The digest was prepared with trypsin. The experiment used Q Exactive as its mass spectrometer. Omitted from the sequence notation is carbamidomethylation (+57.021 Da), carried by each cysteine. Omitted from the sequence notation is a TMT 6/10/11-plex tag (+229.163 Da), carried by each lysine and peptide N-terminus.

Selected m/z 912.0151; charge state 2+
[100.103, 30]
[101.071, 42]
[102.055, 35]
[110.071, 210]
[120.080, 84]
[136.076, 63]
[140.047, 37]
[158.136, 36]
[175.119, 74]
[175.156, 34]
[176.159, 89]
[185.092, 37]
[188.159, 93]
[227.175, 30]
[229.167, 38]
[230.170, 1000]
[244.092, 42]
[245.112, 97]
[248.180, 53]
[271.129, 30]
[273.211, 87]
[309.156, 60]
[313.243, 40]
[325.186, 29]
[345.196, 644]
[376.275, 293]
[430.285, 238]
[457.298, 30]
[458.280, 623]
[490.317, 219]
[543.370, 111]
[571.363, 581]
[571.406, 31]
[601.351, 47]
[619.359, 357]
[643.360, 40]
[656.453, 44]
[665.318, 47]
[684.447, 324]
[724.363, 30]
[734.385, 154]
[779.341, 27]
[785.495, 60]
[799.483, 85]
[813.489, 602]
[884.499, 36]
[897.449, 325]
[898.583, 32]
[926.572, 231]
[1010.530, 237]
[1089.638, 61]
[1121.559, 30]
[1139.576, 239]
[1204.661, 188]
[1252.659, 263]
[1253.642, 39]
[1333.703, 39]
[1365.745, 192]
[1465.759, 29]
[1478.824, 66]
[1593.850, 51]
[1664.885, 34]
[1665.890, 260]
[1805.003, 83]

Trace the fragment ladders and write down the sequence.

A neutral mass of 1822.016 Da follows from the precursor at m/z 912.0151 with charge 2+.

y ions, from the C-terminus, starting at water plus a proton (19.018):
y1 376.275: +357.257 = K(+229.16)
y2 490.317: +114.042 = N
y3 619.359: +129.042 = E
y4 734.385: +115.026 = D
y5 897.449: +163.064 = Y
y6 1010.530: +113.081 = L/I
y7 1139.576: +129.046 = E
y8 1252.659: +113.083 = L/I
y9 1365.745: +113.086 = L/I
y10 1478.824: +113.079 = L/I
How far from the last y ion to MH+? 344.20 = D with the terminal +229.16

b series, reading in from the N-terminus, initial value a proton (1.007):
b1 345.196: +344.189 = D with the terminal +229.16
b2 458.280: +113.084 = L/I
b3 571.363: +113.083 = L/I
b4 684.447: +113.084 = L/I
b5 813.489: +129.042 = E
b6 926.572: +113.083 = L/I
b7 1089.638: +163.066 = Y
b8 1204.661: +115.023 = D
b9 1333.703: +129.042 = E
Remainder from the last b ion to MH+ minus water: 471.31 = a gap that fits K(+229.16) + N (order open)

It matches DIILEIYDENK, which is 1822.013 Da by calculation. Caveat: nothing in these steps tells L from I.

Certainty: 0.99
Fragment assignments: 230.170 -> whole tag | 345.196 -> b1 | 458.280 -> b2 | 813.489 -> b5 | 571.363 -> b3 | 619.359 -> y3 | 897.449 -> y5 | 684.447 -> b4 | 376.275 -> y1 | 1252.659 -> y8 | 1139.576 -> y7 | 430.285 -> a2 | 1010.530 -> y6 | 926.572 -> b6 | 490.317 -> y2 | 1365.745 -> y9 | 1204.661 -> b8 | 734.385 -> y4 | 543.370 -> a3 | 1478.824 -> y10 | 136.076 -> Y immonium | 1089.638 -> b7 | 785.495 -> a5 | 601.351 -> y3-H2O | 656.453 -> a4 | 244.092 -> EN internal | 1333.703 -> b9 | 102.055 -> E immonium | 898.583 -> a6 | 227.175 -> II internal | 1121.559 -> y7-H2O